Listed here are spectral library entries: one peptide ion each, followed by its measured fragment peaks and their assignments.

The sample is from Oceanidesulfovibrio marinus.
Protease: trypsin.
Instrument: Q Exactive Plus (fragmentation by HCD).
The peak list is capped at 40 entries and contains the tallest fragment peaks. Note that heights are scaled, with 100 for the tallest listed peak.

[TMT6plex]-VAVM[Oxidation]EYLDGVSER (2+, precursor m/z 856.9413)
110.071 (I=2)
136.075 (I=2) (immonium Y)
156.077 (I=1)
175.119 (I=9) (y1)
230.170 (I=15) (tag ion)
248.180 (I=3)
279.133 (I=4)
301.243 (I=9) (a1)
329.238 (I=14) (b1)
343.253 (I=1)
372.280 (I=1) (a2)
374.166 (I=2) (y3-NH3)
376.275 (I=4)
400.275 (I=8) (b2)
471.348 (I=8) (a3)
499.343 (I=8) (b3)
547.283 (I=27) (y5)
578.787 (I=3)
582.380 (I=1) (b4-CH4SO)
647.292 (I=2)
662.310 (I=1) (y6)
669.839 (I=1)
711.425 (I=2) (b5-CH4SO)
775.422 (I=2) (b5)
781.923 (I=2)
815.935 (I=2)
824.940 (I=100) (precursor-CH4SO²⁺)
847.928 (I=2) (precursor-H2O²⁺)
849.424 (I=2)
909.426 (I=1)
938.459 (I=2) (y8)
1067.504 (I=1) (y9)
1102.599 (I=6) (b8-CH4SO)
1150.537 (I=3) (y10-CH4SO)
1166.594 (I=4) (b8)
1249.608 (I=2) (y11-CH4SO)
1320.643 (I=4) (y12-CH4SO)
1384.630 (I=2) (y12)
1491.740 (I=2)
1492.750 (I=2)
Est. probability: 99%

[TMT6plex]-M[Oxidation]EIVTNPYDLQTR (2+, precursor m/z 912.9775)
136.076 (I=1) (immonium Y)
175.119 (I=5) (y1)
220.857 (I=1)
230.170 (I=6) (tag ion)
259.140 (I=2) (y2-NH3)
263.105 (I=1)
285.212 (I=1)
313.207 (I=2)
376.150 (I=2) (PYD internal)
377.205 (I=3) (b1)
388.239 (I=1)
442.249 (I=5) (b2-CH4SO)
506.248 (I=3) (b2)
517.309 (I=19) (y4)
555.334 (I=4) (b3-CH4SO)
619.333 (I=2) (b3)
654.403 (I=4) (b4-CH4SO)
718.400 (I=2) (b4)
755.456 (I=3)
837.954 (I=4)
858.965 (I=1)
869.494 (I=4) (b6-CH4SO)
871.969 (I=2)
872.464 (I=3)
880.973 (I=100) (precursor-CH4SO²⁺)
881.053 (I=1)
892.452 (I=4) (y7)
903.964 (I=1) (precursor-H2O²⁺)
904.466 (I=2) (precursor-NH3²⁺)
933.489 (I=2) (b6)
1006.493 (I=2) (y8)
1107.544 (I=4) (y9)
1206.613 (I=3) (y10)
1244.635 (I=4) (b9-CH4SO)
1308.632 (I=2) (b9)
1319.696 (I=2) (y11)
1448.733 (I=2) (y12)
1449.740 (I=2) (y12+i)
1602.807 (I=1)
1603.818 (I=2)
Est. probability: 99%